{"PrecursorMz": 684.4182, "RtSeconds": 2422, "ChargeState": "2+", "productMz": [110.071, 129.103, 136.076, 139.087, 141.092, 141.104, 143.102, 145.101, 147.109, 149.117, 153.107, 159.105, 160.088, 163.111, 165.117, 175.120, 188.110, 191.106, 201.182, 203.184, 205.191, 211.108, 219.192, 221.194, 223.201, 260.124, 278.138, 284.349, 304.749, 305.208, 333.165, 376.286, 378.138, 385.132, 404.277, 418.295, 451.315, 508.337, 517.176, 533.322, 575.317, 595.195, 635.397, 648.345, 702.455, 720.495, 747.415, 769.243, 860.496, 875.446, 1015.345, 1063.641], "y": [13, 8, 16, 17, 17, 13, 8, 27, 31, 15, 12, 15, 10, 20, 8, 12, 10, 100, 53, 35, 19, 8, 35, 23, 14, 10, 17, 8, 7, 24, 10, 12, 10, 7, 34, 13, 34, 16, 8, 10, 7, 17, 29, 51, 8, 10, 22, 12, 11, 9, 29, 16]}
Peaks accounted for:
376.29 → a1
404.28 → b1
451.32 → y1
508.34 → y2
533.32 → b2
648.35 → b3
720.50 → y4
747.42 → b4
860.50 → b5
Candidate sequences:
1. (+304.21)-VEDVLGK(+304.21): high
Precursor mass error: -4.6 ppm
Intensity explained: 20%
Order taken from the database: none

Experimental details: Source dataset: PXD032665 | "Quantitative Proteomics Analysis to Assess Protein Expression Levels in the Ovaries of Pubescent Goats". Origin (species): Capra hircus. Recorded for this sample: strain: Anhui white goat; material: ovary; itraq mix: prepubertal and pubertal ovaries. The proteins underwent trypsin digestion. Measurements were performed with Q Exactive HF as the instrument.